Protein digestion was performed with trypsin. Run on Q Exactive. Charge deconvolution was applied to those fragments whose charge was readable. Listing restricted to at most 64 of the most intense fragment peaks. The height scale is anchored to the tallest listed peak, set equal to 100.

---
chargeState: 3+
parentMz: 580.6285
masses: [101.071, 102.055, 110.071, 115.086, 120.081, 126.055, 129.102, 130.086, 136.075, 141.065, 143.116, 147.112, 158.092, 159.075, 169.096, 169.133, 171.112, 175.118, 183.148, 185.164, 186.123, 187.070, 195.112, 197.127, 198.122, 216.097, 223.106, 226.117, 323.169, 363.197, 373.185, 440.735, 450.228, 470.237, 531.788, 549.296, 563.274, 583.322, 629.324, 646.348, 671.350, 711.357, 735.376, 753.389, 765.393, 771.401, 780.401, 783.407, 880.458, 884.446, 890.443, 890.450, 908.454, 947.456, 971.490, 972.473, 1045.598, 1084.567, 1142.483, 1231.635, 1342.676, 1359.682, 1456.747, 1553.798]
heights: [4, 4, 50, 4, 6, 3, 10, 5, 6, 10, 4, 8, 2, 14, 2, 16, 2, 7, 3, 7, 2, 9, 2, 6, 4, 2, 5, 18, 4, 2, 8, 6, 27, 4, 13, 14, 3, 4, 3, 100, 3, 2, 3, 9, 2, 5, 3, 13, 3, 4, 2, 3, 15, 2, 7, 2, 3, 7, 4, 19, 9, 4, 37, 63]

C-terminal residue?
Arginine, R.

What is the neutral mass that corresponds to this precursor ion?
1738.864 Da, which is the difference m/z − 1.00728 multiplied by 3.

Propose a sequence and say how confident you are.
GEPPQFLSTHPVSSTR
Reliability: 0.99

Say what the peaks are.
  101.07 imm Q
  102.06 imm E
  110.07 imm H
  120.08 imm F
  158.09 y1-NH3
  159.08 a2
  169.13 internal PV-CO
  175.12 y1
  187.07 b2
  195.11 internal PP
  197.13 internal PV
  198.12 internal PQ-CO
  226.12 internal PQ
  323.17 internal PPQ
  363.20 y3
  373.19 internal PQF
  450.23 y4
  470.24 internal PPQF
  549.30 y5
  583.32 internal PPQFL
  629.32 y6-NH3
  646.35 y6
  671.35 y12-H2O(2+)
  765.39 y7-H2O
  783.41 y7
  884.45 y8
  971.49 y9
  1084.57 y10
  1231.64 y11
  1342.68 y12-NH3
  1359.68 y12
  1456.75 y13
  1553.80 y14

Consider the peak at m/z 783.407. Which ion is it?
m/z 783.407 is identified as y7, representing the last 7 residues (HPVSSTR), charge 1+.